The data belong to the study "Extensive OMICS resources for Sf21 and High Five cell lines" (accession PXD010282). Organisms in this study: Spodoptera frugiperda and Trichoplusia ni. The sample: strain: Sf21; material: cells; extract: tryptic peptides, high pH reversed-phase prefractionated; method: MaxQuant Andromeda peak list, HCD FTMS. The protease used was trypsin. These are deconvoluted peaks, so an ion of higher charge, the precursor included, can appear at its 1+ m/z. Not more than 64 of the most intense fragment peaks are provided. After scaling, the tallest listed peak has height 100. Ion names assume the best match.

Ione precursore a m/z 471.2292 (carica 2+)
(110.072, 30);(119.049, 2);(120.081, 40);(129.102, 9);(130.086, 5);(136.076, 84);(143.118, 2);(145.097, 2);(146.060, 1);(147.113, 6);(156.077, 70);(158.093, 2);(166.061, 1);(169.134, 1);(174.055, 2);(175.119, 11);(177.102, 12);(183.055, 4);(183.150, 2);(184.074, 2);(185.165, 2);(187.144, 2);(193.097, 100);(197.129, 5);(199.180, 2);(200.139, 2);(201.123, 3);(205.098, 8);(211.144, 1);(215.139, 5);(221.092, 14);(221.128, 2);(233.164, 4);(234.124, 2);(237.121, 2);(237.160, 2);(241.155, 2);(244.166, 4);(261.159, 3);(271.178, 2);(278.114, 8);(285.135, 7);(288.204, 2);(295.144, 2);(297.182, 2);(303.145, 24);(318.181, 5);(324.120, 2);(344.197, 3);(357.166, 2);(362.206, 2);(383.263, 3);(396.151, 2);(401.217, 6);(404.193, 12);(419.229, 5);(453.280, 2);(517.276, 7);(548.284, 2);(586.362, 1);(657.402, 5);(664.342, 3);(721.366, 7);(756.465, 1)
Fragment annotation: 193.097 is a2, 136.076 is imm. Y, 156.077 is y1, 120.081 is imm. F, 110.072 is imm. H, 303.145 is y2, 221.092 is b2, 404.193 is y3, 177.102 is int GF-CO, 278.114 is b3, 205.098 is int GF, 285.135 is y2-H2O, 517.276 is y4, 721.366 is y6, 419.229 is int GFLT, 197.129 is int LT-H2O, 318.181 is int GFL, 215.139 is int LT, 233.164 is int FL-CO, 261.159 is int FL, 344.197 is int FLT-H2O, 664.342 is y5, 362.206 is int FLT, 187.144 is int LT-CO
Matches:
1. GYGFLTFH 99%
Modified residues: none
Molecular formula: C47H60N10O11
Calculated monoisotopic mass: 940.4443 Da
Matched intensity: 81%
Cleavages seen: 6 of 7
Neutral mass: 940.444 Da
Specificity: one end was not made by the enzyme
Residues whose order the peaks leave open: G1-Y2